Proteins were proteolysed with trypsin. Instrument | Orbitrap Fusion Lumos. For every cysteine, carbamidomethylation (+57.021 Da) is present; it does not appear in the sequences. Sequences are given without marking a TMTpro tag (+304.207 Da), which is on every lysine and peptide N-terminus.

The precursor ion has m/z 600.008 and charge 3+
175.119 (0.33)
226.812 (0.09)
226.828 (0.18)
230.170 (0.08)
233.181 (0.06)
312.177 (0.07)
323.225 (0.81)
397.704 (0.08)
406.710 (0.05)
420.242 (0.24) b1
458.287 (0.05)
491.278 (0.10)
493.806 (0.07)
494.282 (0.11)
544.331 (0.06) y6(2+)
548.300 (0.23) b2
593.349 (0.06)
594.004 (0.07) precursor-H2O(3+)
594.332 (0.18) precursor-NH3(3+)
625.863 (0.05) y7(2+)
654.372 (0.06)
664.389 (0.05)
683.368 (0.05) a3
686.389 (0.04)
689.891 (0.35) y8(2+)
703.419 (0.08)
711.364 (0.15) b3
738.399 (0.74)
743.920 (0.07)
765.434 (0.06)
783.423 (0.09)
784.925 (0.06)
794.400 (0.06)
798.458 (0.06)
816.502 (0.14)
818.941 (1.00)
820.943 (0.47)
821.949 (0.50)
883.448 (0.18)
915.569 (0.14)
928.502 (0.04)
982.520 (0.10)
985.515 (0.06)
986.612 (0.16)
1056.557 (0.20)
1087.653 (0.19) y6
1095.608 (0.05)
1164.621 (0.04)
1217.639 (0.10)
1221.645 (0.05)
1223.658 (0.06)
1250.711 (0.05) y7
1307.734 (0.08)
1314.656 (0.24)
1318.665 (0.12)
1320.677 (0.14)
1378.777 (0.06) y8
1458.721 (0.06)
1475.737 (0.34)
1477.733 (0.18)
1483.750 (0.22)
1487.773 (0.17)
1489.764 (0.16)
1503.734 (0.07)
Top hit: DQYEIRTHK (prob. 0.85)
PTMs: only the fixed ones
Share of listed intensity explained: 16%
Neutral mass: 1797.002 Da
Order not fixed by the main ion series: E4-K9